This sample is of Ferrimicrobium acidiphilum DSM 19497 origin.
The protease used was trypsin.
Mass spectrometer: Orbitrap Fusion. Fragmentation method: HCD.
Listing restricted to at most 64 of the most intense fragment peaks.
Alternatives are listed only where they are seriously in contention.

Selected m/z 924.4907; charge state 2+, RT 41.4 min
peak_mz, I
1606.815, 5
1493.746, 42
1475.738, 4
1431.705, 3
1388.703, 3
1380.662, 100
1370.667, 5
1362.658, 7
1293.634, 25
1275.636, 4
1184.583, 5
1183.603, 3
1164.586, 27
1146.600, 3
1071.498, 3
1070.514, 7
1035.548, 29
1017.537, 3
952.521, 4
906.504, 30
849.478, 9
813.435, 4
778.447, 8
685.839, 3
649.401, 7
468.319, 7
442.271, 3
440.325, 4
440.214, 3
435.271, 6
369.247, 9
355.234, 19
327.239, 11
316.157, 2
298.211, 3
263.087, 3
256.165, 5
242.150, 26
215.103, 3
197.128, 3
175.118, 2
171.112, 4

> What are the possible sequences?
VAALLSEEEGAETLFLR, probability 0.99

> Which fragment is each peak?
| m/z | ion |
|---|---|
| 1380.662 | y12 |
| 1493.746 | y13 |
| 906.504 | y8 |
| 1035.548 | y9 |
| 1164.586 | y10 |
| 242.150 | b3 |
| 1293.634 | y11 |
| 355.234 | b4 |
| 327.239 | a4 |
| 369.247 | internal AALL |
| 849.478 | y7 |
| 778.447 | y6 |
| 1362.658 | y12-H2O |
| 649.401 | y5 |
| 468.319 | b5 |
| 435.271 | y3 |
| 1606.815 | y14 |
| 256.165 | internal AAL |
| 813.435 | b8 |
| 440.325 | a5 |
| 1275.636 | y11-H2O |
| 171.112 | b2 |
| 1475.738 | y13-H2O |
| 298.211 | internal ALL |
| 1017.537 | y9-H2O |
| 175.118 | y1 |

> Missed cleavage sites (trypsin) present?
None.

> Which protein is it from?
Iron-sulfur cluster insertion protein ErpA (erpA, A0A0D8FXF2), residues 25 to 41.

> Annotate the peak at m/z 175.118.
mz=175.118; ion=y1; description=the last residue (R), charge 1+